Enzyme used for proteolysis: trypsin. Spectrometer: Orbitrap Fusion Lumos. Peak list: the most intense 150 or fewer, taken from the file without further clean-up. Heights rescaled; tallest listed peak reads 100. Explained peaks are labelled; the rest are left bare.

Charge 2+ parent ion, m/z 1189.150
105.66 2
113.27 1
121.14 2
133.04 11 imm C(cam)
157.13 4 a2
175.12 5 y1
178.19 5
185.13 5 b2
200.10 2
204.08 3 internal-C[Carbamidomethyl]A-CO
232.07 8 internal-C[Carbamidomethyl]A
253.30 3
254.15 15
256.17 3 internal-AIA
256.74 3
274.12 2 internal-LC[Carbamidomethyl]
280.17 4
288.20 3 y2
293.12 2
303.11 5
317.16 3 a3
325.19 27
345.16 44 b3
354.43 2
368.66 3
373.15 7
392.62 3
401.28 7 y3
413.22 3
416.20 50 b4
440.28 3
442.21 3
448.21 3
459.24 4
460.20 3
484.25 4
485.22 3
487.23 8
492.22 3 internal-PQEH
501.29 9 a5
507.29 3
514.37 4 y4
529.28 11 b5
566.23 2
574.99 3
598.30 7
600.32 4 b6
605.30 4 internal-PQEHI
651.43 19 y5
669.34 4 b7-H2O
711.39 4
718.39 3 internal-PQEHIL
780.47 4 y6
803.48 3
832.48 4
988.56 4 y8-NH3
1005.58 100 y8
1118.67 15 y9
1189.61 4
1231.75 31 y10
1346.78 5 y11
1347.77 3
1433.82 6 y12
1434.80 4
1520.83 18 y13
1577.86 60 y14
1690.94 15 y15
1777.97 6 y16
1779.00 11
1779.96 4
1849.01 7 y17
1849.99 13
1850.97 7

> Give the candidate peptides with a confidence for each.
ALC[Carbamidomethyl]AIASLGSSDLLPQEHILLR
Certainty: 0.99
Other possibilities: none

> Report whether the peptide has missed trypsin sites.
None were missed.